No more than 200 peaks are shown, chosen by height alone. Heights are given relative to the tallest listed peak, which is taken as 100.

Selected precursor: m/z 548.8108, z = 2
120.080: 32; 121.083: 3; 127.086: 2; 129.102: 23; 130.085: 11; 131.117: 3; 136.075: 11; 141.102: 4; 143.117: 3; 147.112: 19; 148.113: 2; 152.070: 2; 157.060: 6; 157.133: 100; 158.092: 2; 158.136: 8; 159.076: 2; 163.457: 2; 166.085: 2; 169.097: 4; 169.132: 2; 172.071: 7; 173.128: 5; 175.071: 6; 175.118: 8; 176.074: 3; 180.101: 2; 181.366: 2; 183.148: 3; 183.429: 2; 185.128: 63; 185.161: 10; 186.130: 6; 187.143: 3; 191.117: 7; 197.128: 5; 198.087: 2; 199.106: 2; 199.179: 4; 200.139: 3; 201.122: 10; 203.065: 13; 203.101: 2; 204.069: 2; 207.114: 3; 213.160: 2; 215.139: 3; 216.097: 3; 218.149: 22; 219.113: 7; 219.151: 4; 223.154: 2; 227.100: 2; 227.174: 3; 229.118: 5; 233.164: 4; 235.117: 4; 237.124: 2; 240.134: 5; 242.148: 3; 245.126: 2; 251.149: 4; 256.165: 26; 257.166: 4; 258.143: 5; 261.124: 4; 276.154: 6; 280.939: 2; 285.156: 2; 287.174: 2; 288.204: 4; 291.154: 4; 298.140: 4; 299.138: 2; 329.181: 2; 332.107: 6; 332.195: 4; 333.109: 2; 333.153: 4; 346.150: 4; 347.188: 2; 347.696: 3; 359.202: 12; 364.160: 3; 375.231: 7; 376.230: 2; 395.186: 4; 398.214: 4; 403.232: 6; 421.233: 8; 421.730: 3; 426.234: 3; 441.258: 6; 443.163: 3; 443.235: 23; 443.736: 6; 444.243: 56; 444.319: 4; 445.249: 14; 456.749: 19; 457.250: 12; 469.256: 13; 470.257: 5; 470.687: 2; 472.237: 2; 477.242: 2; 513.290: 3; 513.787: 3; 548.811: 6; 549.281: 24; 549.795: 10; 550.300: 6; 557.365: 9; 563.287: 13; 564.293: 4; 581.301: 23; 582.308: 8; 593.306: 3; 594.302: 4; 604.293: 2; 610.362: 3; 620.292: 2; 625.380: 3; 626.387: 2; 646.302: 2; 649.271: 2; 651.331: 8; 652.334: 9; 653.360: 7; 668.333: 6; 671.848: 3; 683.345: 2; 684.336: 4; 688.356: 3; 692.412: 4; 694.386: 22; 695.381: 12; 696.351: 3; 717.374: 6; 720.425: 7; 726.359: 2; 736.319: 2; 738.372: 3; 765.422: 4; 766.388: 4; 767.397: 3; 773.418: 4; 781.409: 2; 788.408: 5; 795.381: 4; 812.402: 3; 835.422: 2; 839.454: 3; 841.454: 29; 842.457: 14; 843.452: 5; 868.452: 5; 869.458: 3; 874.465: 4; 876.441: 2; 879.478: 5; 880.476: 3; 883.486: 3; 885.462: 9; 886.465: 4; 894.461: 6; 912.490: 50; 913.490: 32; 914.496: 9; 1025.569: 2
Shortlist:
* ALAFLHPEAK: 99%
Mods: none; Formula: C52H81N13O13; Calculated monoisotopic mass: 1095.6077 Da; Share of listed intensity explained: 60%; Bond coverage: 9 of 9; Protein: Nuclear hormone receptor family member nhr-49 (nhr-49, O45666); Position in protein: 333-342; Species: Caenorhabditis elegans
Annotated peaks: 147.112 y1, 218.149 y2, 347.188 y3, 444.243 y4, 581.301 y5, 291.154 y5²⁺, 694.386 y6, 347.696 y6²⁺, 841.454 y7, 421.233 y7²⁺, 912.490 y8, 456.749 y8²⁺, 1025.569 y9, 513.290 y9²⁺, 185.128 b2, 256.165 b3, 403.232 b4, 129.102 y1-H2O, 130.085 y1-NH3, 200.139 y2-H2O, 201.122 y2-NH3, 329.181 y3-H2O, 426.234 y4-H2O, 563.287 y5-H2O, 157.133 a2, 548.811 parent²⁺, 191.117 int AF-CO, 199.106 int PE-CO, 219.113 int AF, 223.154 int LH-CO, 227.100 int PE, 235.117 int HP, 251.149 int LH, 298.140 int PEA, 332.195 int LAF, 346.150 int HPE-H2O, 364.160 int HPE, 398.214 int FLH, 469.256 int AFLH, 477.242 int LHPE, 120.080 imm(F), 121.083 imm(F)+i, 148.113 y1+i, 158.136 a2+i, 186.130 b2+i, 219.151 y2+i, 257.166 b3+i, 445.249 y4+i, 457.250 y8²⁺+i, 470.257 int AFLH+i, 513.787 y9²⁺+i, 564.293 y5-H2O+i, 582.308 y5+i, 842.457 y7+i, 913.490 y8+i, 914.496 y8+2i

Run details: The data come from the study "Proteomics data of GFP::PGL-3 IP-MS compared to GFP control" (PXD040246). The material is from Caenorhabditis elegans. Cleavage enzyme: trypsin. The instrument in this experiment was Orbitrap Exploris 480; ions were fragmented by HCD.